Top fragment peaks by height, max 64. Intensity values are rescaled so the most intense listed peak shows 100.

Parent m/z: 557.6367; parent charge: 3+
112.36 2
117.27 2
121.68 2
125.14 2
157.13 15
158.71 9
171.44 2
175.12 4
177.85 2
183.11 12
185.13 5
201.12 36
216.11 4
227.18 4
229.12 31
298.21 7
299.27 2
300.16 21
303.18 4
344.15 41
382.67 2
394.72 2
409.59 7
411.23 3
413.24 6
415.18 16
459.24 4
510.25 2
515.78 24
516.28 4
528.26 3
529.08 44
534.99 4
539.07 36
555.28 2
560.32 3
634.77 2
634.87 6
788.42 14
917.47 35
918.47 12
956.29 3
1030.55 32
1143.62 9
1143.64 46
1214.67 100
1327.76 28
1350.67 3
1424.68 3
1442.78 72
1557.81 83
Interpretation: LDDLALLEDLEKQR
Reliability: almost certain
Modified residues: none
Monoisotopic mass: 1669.8887 Da
Error: -0.2 ppm
Matched intensity: 76%
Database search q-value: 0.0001
Protein: Serine/threonine-protein kinase PRP4 homolog (PRP4K, Q13523)
Protein's organism: Homo sapiens
Residues the ladder does not order: D9-L10, E11-K12
Explained peaks: 1214.67: y10, 1557.81: y13, 1442.78: y12, 1143.64: y9, 344.15: b3, 201.12: a2, 917.47: y7, 1030.55: y8, 229.12: b2, 1327.76: y11, 515.78: y8^2, 300.16: DLA internal, 157.13: LA-CO internal, 788.42: y6, 298.21: LAL internal, 413.24: DLAL internal, 185.13: LA internal, 175.12: y1, 303.18: y2, 227.18: LL internal, 459.24: y7^2, 528.26: b5, 560.32: y4, 394.72: y6^2, 510.25: b5-H2O

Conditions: The sample originates from Homo sapiens. Sample conditions: strain: HCT116; material: cells; treatment: DSP crosslinking; extract: immunoprecipitation, on-bead tryptic digest. Protease used: trypsin. MS/MS acquired on Q Exactive Plus. Processing: isotope clusters collapsed and converted to charge 1; other peaks left as measured.